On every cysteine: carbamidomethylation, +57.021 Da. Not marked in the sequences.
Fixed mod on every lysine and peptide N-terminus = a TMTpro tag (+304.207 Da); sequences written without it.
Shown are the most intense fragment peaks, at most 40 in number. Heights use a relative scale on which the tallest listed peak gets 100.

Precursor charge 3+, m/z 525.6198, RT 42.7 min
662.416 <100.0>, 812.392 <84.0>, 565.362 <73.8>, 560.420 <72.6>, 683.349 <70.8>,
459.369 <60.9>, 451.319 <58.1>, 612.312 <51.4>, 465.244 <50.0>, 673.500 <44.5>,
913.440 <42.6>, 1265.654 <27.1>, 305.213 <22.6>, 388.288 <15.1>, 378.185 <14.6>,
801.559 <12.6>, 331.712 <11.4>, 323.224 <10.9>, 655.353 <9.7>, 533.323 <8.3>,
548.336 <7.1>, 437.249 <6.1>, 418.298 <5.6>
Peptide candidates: {"CFAETPNK": "99%"}
Mods: only the fixed ones
Molecular formula: C57[13C]14H113N13[15N]4O20S
Error: -2.8 ppm
Share of listed intensity explained: 68%
Backbone bonds with an ion: 7 of 7
From protein: 116 kDa U5 small nuclear ribonucleoprotein component (EFTUD2, Q15029)
Location: 674-681
Observed mass: 1573.838 Da
Identified fragments:
  305.213 cleaved tag
  331.712 y3²⁺
  437.249 a1
  451.319 y1
  465.244 b1
  548.336 y2-NH3
  565.362 y2
  612.312 b2
  655.353 a3
  662.416 y3
  683.349 b3
  812.392 b4
  913.440 b5

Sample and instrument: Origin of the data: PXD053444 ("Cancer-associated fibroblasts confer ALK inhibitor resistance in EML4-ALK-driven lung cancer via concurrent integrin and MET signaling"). The sample is from Homo sapiens. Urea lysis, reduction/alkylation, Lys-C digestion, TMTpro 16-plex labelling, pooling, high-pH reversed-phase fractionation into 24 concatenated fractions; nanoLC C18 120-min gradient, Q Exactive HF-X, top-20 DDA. The sample: run type: fraction series; extract: whole proteome (no phospho-enrichment); tmt channels: vehicle (DMSO) or ALK inhibitor (AL1), monoculture or coculture with fibroblasts, 4 replicates each; fraction: 15.